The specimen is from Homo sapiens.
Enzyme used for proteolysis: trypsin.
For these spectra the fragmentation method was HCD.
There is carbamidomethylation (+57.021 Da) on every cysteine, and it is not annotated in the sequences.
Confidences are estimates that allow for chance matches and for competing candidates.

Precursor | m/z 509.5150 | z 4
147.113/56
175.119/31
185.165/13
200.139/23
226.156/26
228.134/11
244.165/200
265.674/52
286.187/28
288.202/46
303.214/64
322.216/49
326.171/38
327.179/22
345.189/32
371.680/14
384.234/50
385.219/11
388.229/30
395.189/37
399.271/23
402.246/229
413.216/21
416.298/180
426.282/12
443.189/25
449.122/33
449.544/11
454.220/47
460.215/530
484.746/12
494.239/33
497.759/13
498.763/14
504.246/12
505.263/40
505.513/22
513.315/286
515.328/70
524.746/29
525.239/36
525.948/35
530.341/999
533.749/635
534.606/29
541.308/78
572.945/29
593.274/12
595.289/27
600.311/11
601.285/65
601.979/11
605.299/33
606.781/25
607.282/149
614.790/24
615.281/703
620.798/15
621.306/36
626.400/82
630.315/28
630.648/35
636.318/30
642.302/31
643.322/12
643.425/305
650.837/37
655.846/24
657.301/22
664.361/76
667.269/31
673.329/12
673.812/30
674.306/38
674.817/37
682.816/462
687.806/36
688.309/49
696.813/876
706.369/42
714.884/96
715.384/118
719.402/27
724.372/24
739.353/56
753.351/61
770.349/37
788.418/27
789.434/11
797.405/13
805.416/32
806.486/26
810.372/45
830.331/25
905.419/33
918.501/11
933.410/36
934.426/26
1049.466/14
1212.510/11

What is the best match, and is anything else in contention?
RSTDFTSRDYYINIRK
Conf.: firm
Other candidates: none in contention

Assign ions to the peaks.
530.341 -> y4; 696.813 -> b11²⁺; 615.281 -> b10²⁺; 533.749 -> b9²⁺; 460.215 -> b4; 643.425 -> y5; 513.315 -> y4-NH3; 416.298 -> y3; 607.282 -> b5; 715.384 -> y11²⁺ iso1; 714.884 -> y11²⁺; 626.400 -> y5-NH3; 664.361 -> y10²⁺; 303.214 -> y2; 753.351 -> b12²⁺; 147.113 -> y1; 265.674 -> y4²⁺; 384.234 -> NIR internal; 322.216 -> y5²⁺; 688.309 -> b11-H2O²⁺ iso1; 810.372 -> b13²⁺; 706.369 -> y11-NH3²⁺; 505.263 -> p-NH3⁴⁺; 687.806 -> b11-H2O²⁺; 525.239 -> b9-NH3²⁺; 630.648 -> b15³⁺ iso1; 525.948 -> y12³⁺; 345.189 -> b3; 524.746 -> b9-H2O²⁺; 286.187 -> y2-NH3; 630.315 -> b15³⁺; 788.418 -> y12²⁺; 806.486 -> y6; 443.189 -> b4-NH3; 655.846 -> y10-NH3²⁺; 200.139 -> y3-NH3²⁺; 399.271 -> y3-NH3; 327.179 -> b3-H2O; 505.513 -> p-NH3⁴⁺ iso1; 1049.466 -> b9-NH3; 228.134 -> IN internal

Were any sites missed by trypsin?
Missed cleavage count: 3; located after R1, R8 and R15.

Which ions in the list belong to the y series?
y1, y2, y3, y4, y5, y6, y10, y11 and y12.